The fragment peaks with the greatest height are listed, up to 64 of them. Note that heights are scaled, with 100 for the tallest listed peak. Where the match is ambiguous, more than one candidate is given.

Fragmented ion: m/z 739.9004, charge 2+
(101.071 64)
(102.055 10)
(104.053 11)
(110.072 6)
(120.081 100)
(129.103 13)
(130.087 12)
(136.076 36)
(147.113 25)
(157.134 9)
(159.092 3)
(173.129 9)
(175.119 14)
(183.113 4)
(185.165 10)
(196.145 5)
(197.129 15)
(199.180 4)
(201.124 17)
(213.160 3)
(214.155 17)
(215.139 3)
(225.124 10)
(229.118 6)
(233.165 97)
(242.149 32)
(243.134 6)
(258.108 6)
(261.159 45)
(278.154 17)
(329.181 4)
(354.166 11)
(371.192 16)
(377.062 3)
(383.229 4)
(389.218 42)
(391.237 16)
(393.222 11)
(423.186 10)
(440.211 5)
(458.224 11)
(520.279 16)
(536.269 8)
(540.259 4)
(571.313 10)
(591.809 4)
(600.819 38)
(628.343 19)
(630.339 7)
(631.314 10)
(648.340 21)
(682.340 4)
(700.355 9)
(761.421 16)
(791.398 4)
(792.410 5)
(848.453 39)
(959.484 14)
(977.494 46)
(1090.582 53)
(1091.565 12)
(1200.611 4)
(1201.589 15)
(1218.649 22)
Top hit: FLQLESLQELMK [confident]
Chemical formula: C67H111N15O20S
Bonds covered: 10 of 11
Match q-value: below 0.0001
Observed mass: 1477.786 Da
Order taken from the database: F1-L2
Ions assigned: 147.11 is y1 | 278.15 is y2 | 391.24 is y3 | 520.28 is y4 | 648.34 is y5 | 761.42 is y6 | 848.45 is y7 | 977.49 is y8 | 1090.58 is y9 | 1218.65 is y10 | 261.16 is b2 | 389.22 is b3 | 129.10 is y1-H2O | 130.09 is y1-NH3 | 631.31 is y5-NH3 | 959.48 is y8-H2O | 600.82 is y10-H2O++ | 233.17 is a2 | 173.13 is int(SL-CO) | 183.11 is int(SL-H2O) | 201.12 is int(SL) | 214.16 is int(LQ-CO) | 215.14 is int(LE-CO) | 225.12 is int(LE-H2O) | 242.15 is int(LQ) | 243.13 is int(LE) | 258.11 is int(QE) | 329.18 is int(SLQ) | 371.19 is int(QLE) | 458.22 is int(QLES) | 101.07 is immonium Q | 102.06 is immonium E | 104.05 is immonium M | 120.08 is immonium F

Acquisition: Sample species: Homo sapiens. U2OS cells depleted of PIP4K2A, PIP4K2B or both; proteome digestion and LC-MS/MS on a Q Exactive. Experimental condition: strain: U2OS; material: cells. The digestion used trypsin. Instrument of acquisition: Q Exactive.